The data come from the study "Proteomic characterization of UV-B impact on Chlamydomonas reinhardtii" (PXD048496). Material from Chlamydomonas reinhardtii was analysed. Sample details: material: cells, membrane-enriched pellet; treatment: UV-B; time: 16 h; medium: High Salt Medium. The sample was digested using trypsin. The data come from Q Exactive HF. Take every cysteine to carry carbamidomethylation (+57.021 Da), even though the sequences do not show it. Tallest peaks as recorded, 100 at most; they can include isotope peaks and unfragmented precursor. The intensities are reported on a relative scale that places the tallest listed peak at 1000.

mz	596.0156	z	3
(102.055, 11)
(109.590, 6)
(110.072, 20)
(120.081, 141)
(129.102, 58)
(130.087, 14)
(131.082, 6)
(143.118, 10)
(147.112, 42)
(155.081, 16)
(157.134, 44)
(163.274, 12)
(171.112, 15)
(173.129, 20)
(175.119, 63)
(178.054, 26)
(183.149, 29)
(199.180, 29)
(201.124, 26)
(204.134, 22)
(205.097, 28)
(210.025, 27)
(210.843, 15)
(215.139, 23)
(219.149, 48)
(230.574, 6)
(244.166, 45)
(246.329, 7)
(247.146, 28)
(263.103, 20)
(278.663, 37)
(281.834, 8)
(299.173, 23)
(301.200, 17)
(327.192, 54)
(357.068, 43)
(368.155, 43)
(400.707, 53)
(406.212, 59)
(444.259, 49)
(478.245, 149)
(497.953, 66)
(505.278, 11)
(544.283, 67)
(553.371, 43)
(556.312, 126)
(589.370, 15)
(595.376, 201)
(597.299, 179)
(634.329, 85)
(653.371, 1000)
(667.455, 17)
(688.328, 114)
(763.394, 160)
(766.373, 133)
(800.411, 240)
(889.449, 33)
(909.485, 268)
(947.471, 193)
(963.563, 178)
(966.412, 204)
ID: AILAAGPLAVQQPPAAAAR (low)
Peak assignments:
175.119 → y(1)
556.312 → y(6)
278.663 → y(6)++
653.371 → y(7)
327.192 → y(7)++
909.485 → y(9)
157.134 → a(2)
299.173 → int(AVQ)